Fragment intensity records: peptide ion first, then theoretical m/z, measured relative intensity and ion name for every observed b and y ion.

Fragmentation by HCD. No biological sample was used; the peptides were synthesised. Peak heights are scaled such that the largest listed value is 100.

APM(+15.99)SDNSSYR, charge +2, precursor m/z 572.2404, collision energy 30
169.097 / 7 = b2,
175.119 / 3 = y1,
316.133 / 2 = b3,
338.182 / 2 = y2,
425.214 / 3 = y3,
488.195 / 6 = y8 2+,
512.246 / 4 = y4,
518.192 / 1 = b5,
536.722 / 100 = y9 2+,
626.289 / 8 = y5,
741.316 / 6 = y6,
828.348 / 26 = y7,
975.384 / 15 = y8

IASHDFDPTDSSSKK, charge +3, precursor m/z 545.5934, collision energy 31
147.113 / 11 = y1,
185.128 / 13 = b2,
268.656 / 6 = y5 2+,
275.208 / 4 = y2,
326.169 / 5 = y6 2+,
362.240 / 6 = y3,
393.674 / 18 = b7 2+,
409.219 / 4 = b4,
425.219 / 77 = y8 2+,
442.201 / 5 = b8 2+,
449.272 / 11 = y4,
482.733 / 3 = y9 2+,
492.725 / 5 = b9 2+,
524.246 / 15 = b5,
536.304 / 34 = y5,
550.238 / 2 = b10 2+,
613.780 / 3 = y11 2+,
651.331 / 68 = y6,
671.315 / 7 = b6,
682.310 / 13 = y12 2+,
725.826 / 24 = y13 2+,
752.378 / 39 = y7,
761.344 / 28 = y14 2+,
786.342 / 100 = b7,
849.431 / 31 = y8,
883.394 / 2 = b8,
964.458 / 4 = y9,
1099.469 / 2 = b10,
1111.527 / 4 = y10,
1226.554 / 5 = y11

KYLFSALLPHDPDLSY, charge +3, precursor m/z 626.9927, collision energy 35
182.081 / 100 = y1,
269.113 / 38 = y2,
292.166 / 6 = b2,
405.250 / 7 = b3,
552.318 / 5 = b4,
585.837 / 3 = b10 2+,
639.350 / 3 = b5,
643.351 / 15 = b11 2+,
710.387 / 8 = b6,
749.390 / 28 = b13 2+,
805.932 / 2 = b14 2+,
823.471 / 12 = b7,
849.448 / 2 = b15 2+,
936.555 / 13 = b8,
943.416 / 2 = y8,
1170.667 / 1 = b10,
1285.694 / 3 = b11

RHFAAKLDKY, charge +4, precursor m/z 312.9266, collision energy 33
147.587 / 40 = b2 2+,
182.081 / 12 = y1,
221.121 / 32 = b3 2+,
256.640 / 20 = b4 2+,
292.159 / 4 = b5 2+,
294.167 / 100 = b2,
310.176 / 20 = y2,
333.695 / 3 = y5 2+,
369.213 / 4 = y6 2+,
404.732 / 2 = y7 2+,
412.748 / 2 = b7 2+,
425.203 / 15 = y3,
441.236 / 22 = b3,
470.262 / 2 = b8 2+,
512.273 / 25 = b4,
538.287 / 10 = y4,
583.310 / 22 = b5,
666.382 / 5 = y5,
711.405 / 3 = b6,
737.419 / 2 = y6

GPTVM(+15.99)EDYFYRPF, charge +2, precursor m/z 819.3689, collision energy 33
155.081 / 46 = b2,
166.086 / 14 = y1,
256.129 / 100 = b3,
263.139 / 44 = y2,
355.198 / 13 = b4,
419.240 / 35 = y3,
502.233 / 6 = b5,
582.303 / 40 = y4,
631.276 / 3 = b6,
642.274 / 3 = y9 2+,
688.303 / 3 = b11 2+,
691.808 / 2 = y10 2+,
729.372 / 47 = y5,
746.303 / 4 = b7,
790.858 / 10 = y12 2+,
892.435 / 79 = y6,
909.366 / 1 = b8,
1007.462 / 59 = y7,
1136.505 / 90 = y8,
1283.540 / 62 = y9,
1375.599 / 5 = b11,
1382.609 / 15 = y10,
1483.656 / 15 = y11

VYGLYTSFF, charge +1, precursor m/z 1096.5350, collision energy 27
166.086 / 4 = y1,
263.139 / 24 = b2,
313.155 / 36 = y2,
320.160 / 100 = b3,
400.187 / 16 = y3,
433.245 / 87 = b4,
501.234 / 14 = y4,
596.308 / 40 = b5,
664.298 / 35 = y5,
697.356 / 23 = b6,
777.382 / 6 = y6,
784.388 / 18 = b7,
834.403 / 5 = y7,
931.456 / 21 = b8,
997.467 / 4 = y8

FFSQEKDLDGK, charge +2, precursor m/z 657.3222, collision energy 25
147.113 / 9 = y1,
204.134 / 100 = y2,
295.144 / 39 = b2,
319.161 / 13 = y3,
382.176 / 10 = b3,
432.245 / 23 = y4,
466.738 / 4 = y8 2+,
510.254 / 92 = y9 2+,
547.272 / 12 = y5,
583.788 / 48 = y10 2+,
639.277 / 7 = b5,
675.367 / 20 = y6,
767.372 / 3 = b6,
804.410 / 22 = y7,
882.399 / 20 = b7,
932.468 / 12 = y8,
995.483 / 9 = b8,
1019.500 / 86 = y9,
1110.510 / 66 = b9,
1166.569 / 5 = y10,
1167.532 / 6 = b10

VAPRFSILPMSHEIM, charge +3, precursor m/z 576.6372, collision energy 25
150.058 / 13 = y1,
171.113 / 13 = b2,
263.142 / 3 = y2,
329.687 / 2 = b6 2+,
386.229 / 9 = b7 2+,
422.688 / 71 = y7 2+,
442.771 / 10 = b8 2+,
479.230 / 10 = y8 2+,
491.298 / 3 = b9 2+,
529.244 / 3 = y4,
616.276 / 6 = y5,
658.367 / 8 = b6,
668.863 / 1 = b12 2+,
733.385 / 19 = b13 2+,
747.316 / 5 = y6,
771.451 / 81 = b7,
779.399 / 43 = y13 2+,
789.927 / 17 = b14 2+,
814.918 / 4 = y14 2+,
844.369 / 100 = y7,
884.535 / 42 = b8,
957.453 / 4 = y8

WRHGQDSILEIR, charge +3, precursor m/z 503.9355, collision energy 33
175.119 / 16 = y1,
240.627 / 3 = b3 2+,
265.668 / 3 = y4 2+,
269.138 / 6 = b4 2+,
288.203 / 52 = y2,
333.167 / 15 = b5 2+,
343.188 / 13 = b2,
390.680 / 38 = b6 2+,
417.246 / 36 = y3,
434.196 / 44 = b7 2+,
480.247 / 7 = b3,
490.738 / 8 = b8 2+,
530.330 / 100 = y4,
537.268 / 8 = b4,
547.281 / 4 = b9 2+,
584.309 / 5 = y10 2+,
611.802 / 3 = b10 2+,
643.414 / 25 = y5,
662.360 / 9 = y11 2+,
665.327 / 6 = b5,
730.446 / 27 = y6,
780.354 / 10 = b6,
845.473 / 21 = y7,
867.386 / 11 = b7,
973.531 / 1 = y8,
980.470 / 5 = b8,
1030.553 / 2 = y9

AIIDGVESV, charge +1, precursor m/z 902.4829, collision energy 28
118.086 / 10 = y1,
185.128 / 64 = b2,
205.118 / 12 = y2,
298.213 / 28 = b3,
334.161 / 37 = y3,
413.239 / 36 = b4,
433.229 / 6 = y4,
470.261 / 96 = b5,
490.251 / 10 = y5,
569.329 / 100 = b6,
605.278 / 21 = y6,
698.372 / 44 = b7,
718.362 / 27 = y7,
785.404 / 21 = b8

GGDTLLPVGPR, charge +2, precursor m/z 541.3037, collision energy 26
115.050 / 1 = b2,
230.077 / 4 = b3,
263.161 / 1 = y5 2+,
329.193 / 5 = y3,
331.125 / 10 = b4,
428.262 / 2 = y4,
444.209 / 16 = b5,
525.314 / 100 = y5,
557.293 / 13 = b6,
638.398 / 49 = y6,
751.482 / 16 = y7,
852.530 / 4 = y8

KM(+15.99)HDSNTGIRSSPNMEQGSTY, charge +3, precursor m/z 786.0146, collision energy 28
182.081 / 34 = y1,
276.138 / 6 = b2,
283.129 / 63 = y2,
370.161 / 5 = y3,
413.197 / 2 = b3,
415.677 / 2 = b7 2+,
427.182 / 3 = y4,
500.729 / 2 = b9 2+,
528.224 / 8 = b4,
555.241 / 12 = y5,
578.780 / 5 = b10 2+,
615.255 / 1 = b5,
622.296 / 1 = b11 2+,
665.812 / 19 = b12 2+,
684.284 / 2 = y6,
763.849 / 2 = y14 2+,
771.360 / 59 = b14 2+,
836.880 / 68 = b15 2+,
901.401 / 100 = b16 2+,
965.431 / 58 = b17 2+,
993.941 / 38 = b18 2+,
1026.420 / 3 = y9,
1037.458 / 30 = b19 2+,
1087.981 / 8 = b20 2+

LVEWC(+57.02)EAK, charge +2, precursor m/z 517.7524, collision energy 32
147.113 / 7 = y1,
213.160 / 30 = b2,
218.150 / 10 = y2,
342.202 / 4 = b3,
347.193 / 9 = y3,
507.223 / 22 = y4,
693.302 / 33 = y5,
822.345 / 100 = y6,
921.413 / 24 = y7

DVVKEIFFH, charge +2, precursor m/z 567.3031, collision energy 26
156.077 / 100 = y1,
215.103 / 43 = b2,
303.145 / 29 = y2,
314.171 / 14 = b3,
410.721 / 14 = y6 2+,
450.214 / 14 = y3,
460.255 / 71 = y7 2+,
509.790 / 14 = y8 2+,
563.298 / 14 = y4,
684.393 / 14 = b6,
692.340 / 43 = y5,
820.435 / 71 = y6,
831.461 / 29 = b7,
919.504 / 29 = y7,
978.529 / 57 = b8